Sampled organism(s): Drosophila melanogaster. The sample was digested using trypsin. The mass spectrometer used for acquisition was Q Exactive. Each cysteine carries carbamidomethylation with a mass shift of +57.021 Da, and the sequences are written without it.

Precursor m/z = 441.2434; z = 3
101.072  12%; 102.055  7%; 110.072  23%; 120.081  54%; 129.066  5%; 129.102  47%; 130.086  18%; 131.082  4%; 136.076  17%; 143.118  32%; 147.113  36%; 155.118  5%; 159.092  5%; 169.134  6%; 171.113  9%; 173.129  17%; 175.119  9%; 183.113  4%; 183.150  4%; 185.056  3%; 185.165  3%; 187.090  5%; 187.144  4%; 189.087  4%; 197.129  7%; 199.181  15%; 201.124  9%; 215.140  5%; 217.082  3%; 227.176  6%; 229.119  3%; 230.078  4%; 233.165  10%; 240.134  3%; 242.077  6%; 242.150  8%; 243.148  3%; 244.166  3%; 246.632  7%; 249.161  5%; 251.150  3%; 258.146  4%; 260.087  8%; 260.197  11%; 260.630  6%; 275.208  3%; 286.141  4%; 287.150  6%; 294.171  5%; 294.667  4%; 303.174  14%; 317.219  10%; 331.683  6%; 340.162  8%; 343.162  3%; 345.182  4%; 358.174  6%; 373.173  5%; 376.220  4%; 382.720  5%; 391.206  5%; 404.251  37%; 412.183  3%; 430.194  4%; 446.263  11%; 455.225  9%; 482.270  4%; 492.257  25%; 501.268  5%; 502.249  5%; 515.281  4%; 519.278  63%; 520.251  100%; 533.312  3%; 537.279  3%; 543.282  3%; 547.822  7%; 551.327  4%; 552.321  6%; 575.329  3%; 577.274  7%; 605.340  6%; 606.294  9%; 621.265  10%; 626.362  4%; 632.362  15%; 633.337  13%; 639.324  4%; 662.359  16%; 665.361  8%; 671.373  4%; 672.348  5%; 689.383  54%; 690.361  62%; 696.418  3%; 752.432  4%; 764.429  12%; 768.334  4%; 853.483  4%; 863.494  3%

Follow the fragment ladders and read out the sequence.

For precursor m/z 441.2434 and charge 3+: neutral mass 1320.708 Da.

y ions: C-terminus first, starting mass water plus a proton (19.018):
y1 147.113: +128.095 = K
y2 260.197: +113.084 = L/I
y3 317.219: +57.022 = G
y4 404.251: +87.032 = S
y5 519.278: +115.027 = D
y6 632.362: +113.084 = L/I
y7 689.383: +57.021 = G
From the end of the y ladder to the whole peptide (MH+): 632.33 = residues not identified by this step

For the b series, read from the N-terminus and start from a proton (1.007):
b 391.206: +390.199 = residues not identified by this step
b 520.251: +129.045 = E
b 633.337: +113.086 = L/I
b 690.361: +57.024 = G

The steps fix [390.199]ELGLDSGLK, where a mass stands for residues that they leave open. L is written for L/I.

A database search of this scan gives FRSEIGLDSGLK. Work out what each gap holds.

- FRS: calculated 390.202, observed 390.199
Calculated mass 1320.704 Da; observed 1320.708 Da.

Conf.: 0.99
Ions assigned: 520.251 b4, 519.278 y5, 690.361 b6, 120.081 imm(F), 689.383 y7, 129.102 y1-18, 404.251 y4, 147.113 y1, 143.118 internal IG-28, 492.257 a4, 130.086 y1-17, 662.359 a6, 632.362 y6, 633.337 b5, 260.197 y2, 317.219 y3, 201.124 internal LD-28, 171.113 internal IG, 260.087 internal DSG, 102.055 imm(E), 605.340 a5, 260.630 b4^2, 287.150 b2-17, 242.077 internal DSG-18, 373.173 internal GLDS, 391.206 b3, 672.348 b6-18, 501.268 y5-18, 189.087 internal SE-28, 286.141 internal GLD, 258.146 internal SGL, 671.373 y7-18, 217.082 internal SE, 229.119 internal LD, 240.134 internal SGL-18